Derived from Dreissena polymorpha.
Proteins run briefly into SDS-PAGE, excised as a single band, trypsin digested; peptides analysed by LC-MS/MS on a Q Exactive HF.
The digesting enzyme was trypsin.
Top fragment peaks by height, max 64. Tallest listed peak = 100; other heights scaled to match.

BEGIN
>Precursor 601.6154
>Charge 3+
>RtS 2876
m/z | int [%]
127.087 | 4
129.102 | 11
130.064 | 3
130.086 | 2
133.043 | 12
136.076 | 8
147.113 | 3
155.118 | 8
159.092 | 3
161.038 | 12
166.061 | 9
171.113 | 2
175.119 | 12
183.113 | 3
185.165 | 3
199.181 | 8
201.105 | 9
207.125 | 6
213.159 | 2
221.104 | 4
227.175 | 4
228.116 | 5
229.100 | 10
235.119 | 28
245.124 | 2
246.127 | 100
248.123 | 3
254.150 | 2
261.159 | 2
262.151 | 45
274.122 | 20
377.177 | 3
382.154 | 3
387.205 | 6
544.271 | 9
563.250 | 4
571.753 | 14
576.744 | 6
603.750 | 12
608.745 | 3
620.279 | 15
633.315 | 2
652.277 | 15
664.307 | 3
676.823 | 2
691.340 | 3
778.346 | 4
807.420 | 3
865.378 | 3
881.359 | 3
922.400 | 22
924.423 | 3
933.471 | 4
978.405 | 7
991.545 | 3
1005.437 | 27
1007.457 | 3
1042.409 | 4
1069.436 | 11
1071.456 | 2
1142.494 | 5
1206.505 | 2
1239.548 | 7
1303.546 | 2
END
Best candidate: C[+57.0215]IILPHM[+15.9949]GSNTWDSR
Match confidence: 99%
Mods: carbamidomethylation on C1 and oxidation on M7
Formula: C76H119N23O24S2
Monoisotopic mass: 1801.8240 Da
Bond coverage: 12 of 14
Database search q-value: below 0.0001
Observed mass: 1801.824 Da
Stretches of unproven order: C1-I2, T11-W12
Identified fragments: a1 at 133.04, imm(W) at 159.09, y1 at 175.12, int II-CO at 199.18, int PH-CO at 207.13, int II at 227.18, int PH at 235.12, y2-NH3 at 245.12, a2 at 246.13, y2 at 262.15, b2 at 274.12, y3 at 377.18, int PHM[+15.9949] at 382.15, b3 at 387.21, y10-CH4SO++ at 571.75, y10++ at 603.75, y11-CH4SO++ at 620.28, y11++ at 652.28, y5 at 664.31, y6 at 778.35, y7 at 865.38, y8 at 922.40, y9-CH4SO at 1005.44, y9 at 1069.44, y10-CH4SO at 1142.49, y11-CH4SO at 1239.55, y11 at 1303.55